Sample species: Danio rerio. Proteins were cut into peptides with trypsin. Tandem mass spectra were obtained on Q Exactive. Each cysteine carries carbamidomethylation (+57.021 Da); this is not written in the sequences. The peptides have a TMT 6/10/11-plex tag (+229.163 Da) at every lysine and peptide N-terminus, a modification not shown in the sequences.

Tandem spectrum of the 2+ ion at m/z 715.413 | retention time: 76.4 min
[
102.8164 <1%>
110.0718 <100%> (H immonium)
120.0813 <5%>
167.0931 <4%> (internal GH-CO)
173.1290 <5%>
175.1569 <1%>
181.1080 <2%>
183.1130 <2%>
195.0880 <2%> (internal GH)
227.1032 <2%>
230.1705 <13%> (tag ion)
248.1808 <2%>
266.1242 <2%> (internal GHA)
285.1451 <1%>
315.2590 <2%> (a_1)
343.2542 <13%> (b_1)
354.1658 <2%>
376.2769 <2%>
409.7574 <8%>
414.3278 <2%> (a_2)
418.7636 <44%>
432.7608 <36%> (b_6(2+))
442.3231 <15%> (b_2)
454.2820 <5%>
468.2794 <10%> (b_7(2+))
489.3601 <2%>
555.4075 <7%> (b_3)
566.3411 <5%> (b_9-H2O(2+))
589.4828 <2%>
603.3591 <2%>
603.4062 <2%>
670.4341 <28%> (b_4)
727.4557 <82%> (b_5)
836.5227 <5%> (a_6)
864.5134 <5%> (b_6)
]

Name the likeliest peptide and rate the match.
  LVIDGHAITVY	firm

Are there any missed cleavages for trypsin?
None were missed.